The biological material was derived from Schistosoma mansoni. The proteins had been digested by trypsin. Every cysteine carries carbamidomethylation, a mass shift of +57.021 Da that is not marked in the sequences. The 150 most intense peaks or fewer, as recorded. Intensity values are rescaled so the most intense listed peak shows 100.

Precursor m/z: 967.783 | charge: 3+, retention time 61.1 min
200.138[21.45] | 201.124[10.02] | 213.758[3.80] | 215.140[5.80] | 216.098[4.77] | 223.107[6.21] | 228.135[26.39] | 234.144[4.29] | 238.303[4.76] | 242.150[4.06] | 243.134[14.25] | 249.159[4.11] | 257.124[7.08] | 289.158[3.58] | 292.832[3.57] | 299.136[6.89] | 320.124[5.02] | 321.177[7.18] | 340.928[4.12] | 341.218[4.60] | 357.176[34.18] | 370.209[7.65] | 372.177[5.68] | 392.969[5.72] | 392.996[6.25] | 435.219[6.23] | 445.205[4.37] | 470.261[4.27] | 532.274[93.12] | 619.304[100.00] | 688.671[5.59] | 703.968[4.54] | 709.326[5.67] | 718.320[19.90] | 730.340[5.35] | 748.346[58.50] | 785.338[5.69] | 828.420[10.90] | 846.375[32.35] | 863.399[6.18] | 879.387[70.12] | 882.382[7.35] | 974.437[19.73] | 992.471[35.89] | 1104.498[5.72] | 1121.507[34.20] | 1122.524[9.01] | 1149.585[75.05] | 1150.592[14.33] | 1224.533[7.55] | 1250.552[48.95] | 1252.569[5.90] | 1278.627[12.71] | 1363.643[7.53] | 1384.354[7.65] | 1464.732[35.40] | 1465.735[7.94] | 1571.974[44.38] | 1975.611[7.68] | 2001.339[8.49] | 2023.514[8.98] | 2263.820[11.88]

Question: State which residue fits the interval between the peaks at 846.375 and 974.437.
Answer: The residue mass of glutamine (Q) is 128.059, which matches the gap of 128.062.

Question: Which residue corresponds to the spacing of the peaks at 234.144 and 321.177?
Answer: Gap 87.033: serine (S), residue mass 87.032.

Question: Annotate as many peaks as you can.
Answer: y2 at 234.144, y3 at 321.177, y4 at 435.219, y5 at 532.274, y6 at 619.304, y7 at 748.346, y8 at 879.387, y9 at 992.471, y10 at 1121.507, y11 at 1250.552, y12 at 1363.643, b5 at 445.205, b5++ at 223.107, b7 at 718.320, b8 at 846.375, b9 at 974.437, b11 at 1224.533, y7-H2O at 730.340, y10-NH3 at 1104.498, int. LN-CO at 200.138, int. SL at 201.124, int. LE-CO at 215.140, int. QS at 216.098, int. LN at 228.135, int. LQ at 242.150, int. LE at 243.134, int. QQ at 257.124, int. SPN at 299.136, int. LNL at 341.218, int. NLE at 357.176, int. LQQ at 370.209, int. LEE at 372.177, int. LNLE at 470.261

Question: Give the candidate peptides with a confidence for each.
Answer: SGGKDCLQQSYSLNLEELMESPNSSK (confidence 99%)

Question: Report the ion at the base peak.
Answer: m/z 619.304 represents y6, namely the last 6 residues (SPNSSK), charge 1+.

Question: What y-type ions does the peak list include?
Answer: y2, y3, y4, y5, y6, y7, y8, y9, y10, y11 and y12.

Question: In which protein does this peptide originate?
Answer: Vesicle-associated membrane protein 7 (IMP25, Q26586), residues 97 to 122.